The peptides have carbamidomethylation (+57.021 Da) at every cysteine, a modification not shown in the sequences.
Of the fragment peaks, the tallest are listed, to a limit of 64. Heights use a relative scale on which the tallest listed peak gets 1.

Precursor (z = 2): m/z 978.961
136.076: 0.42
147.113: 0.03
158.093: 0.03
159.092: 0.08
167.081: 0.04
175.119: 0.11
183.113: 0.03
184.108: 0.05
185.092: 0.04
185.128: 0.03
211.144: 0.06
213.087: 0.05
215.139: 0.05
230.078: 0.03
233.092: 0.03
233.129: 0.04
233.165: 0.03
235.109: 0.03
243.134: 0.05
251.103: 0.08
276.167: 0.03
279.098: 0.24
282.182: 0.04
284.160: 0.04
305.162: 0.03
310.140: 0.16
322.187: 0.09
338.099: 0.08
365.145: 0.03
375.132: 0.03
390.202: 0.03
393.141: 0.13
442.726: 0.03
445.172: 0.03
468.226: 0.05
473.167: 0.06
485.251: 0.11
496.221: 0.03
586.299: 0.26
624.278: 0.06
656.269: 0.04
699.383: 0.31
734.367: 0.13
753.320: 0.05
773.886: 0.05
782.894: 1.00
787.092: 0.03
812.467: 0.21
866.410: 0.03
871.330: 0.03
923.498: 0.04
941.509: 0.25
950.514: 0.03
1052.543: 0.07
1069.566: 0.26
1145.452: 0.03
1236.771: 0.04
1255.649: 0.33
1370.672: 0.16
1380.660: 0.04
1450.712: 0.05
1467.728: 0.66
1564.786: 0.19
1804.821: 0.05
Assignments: 175.119: y1+, 322.187: y2+, 485.251: y3+, 586.299: y4+, 699.383: y5+, 812.467: y6+, 941.509: y7+, 1069.566: y8+, 1255.649: y9+, 1370.672: y10+, 1467.728: y11+, 734.367: y11++, 1564.786: y12+, 782.894: y12++, 279.098: b2+, 393.141: b3+, 1145.452: b9+, 158.093: y1-NH3+, 305.162: y2-NH3+, 468.226: y3-NH3+, 923.498: y7-H2O+, 1052.543: y8-NH3+, 1450.712: y11-NH3+, 773.886: y12-H2O++, 375.132: b3-H2O+, 473.167: b4-NH3+, 871.330: b7-NH3+, 251.103: a2+, 365.145: a3+, 185.092: internal PD-CO, 213.087: internal PD, 215.139: internal LT, 230.078: internal DN, 243.134: internal EI, 310.140: internal PPD, 496.221: internal PPDW, 624.278: internal PPDWQ, 656.269: internal PDWQE, 753.320: internal PPDWQE, 136.076: imm Y, 159.092: imm W
Peptide candidates:
1. YDNPPDWQEILTYFR (99%)
Modifications: none
Chemical formula: C92H125N21O27
Calculated mass: 1955.9054 Da
Cleavages seen: 13 of 14
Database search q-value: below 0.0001
Neutral mass: 1955.907 Da
Order not fixed by the main ion series: Y1-D2

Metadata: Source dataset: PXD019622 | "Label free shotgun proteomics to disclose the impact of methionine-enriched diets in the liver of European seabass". The sample originates from Dicentrarchus labrax. Sample details: material: liver; time: 85 days of feeding. The protease here was trypsin. Instrument: Q Exactive.